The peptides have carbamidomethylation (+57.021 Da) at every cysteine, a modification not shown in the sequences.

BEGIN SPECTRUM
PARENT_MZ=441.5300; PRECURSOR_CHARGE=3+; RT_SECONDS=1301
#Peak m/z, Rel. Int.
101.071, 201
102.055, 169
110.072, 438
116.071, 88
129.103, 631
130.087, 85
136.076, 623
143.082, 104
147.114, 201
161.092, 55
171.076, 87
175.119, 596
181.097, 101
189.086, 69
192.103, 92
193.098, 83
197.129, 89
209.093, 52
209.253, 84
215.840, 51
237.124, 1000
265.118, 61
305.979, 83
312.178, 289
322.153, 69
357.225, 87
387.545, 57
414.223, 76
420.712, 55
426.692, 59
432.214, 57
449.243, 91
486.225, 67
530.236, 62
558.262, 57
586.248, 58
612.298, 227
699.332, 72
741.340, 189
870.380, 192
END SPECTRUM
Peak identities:
- y1, 175.119
- y2, 312.178
- y3, 449.243
- y4, 612.298
- y5, 741.340
- y6, 870.380
- y7 2+, 486.225
- b2, 265.118
- y3-NH3, 432.214
- y6-H2O 2+, 426.692
- a2, 237.124
- ST-CO internal, 161.092
- ST-H2O internal, 171.076
- ST internal, 189.086
- imm E, 102.055
- imm H, 110.072
- imm Y, 136.076
Suggested sequence: TYSTEEYHHR
Certainty: 99%
Modified residues: none | Theoretical neutral mass: 1321.5687 Da | Precursor error: -0.4 ppm | Share of listed intensity explained: 63% | Bond coverage: 8 of 9 | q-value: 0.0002 | From protein: Pro-cathepsin H (CTSH, P09668) | Taxon: Homo sapiens | Precursor neutral mass: 1321.568 Da | Stretches of unproven order: T1-Y2

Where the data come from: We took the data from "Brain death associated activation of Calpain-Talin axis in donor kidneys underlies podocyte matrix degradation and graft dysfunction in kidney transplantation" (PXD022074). Organism: Homo sapiens. Sample conditions: run type: fraction series; material: kidney cortex biopsy, pooled; fraction: gel slice 15. Enzyme used for proteolysis: trypsin. The instrument in this experiment was Q Exactive HF.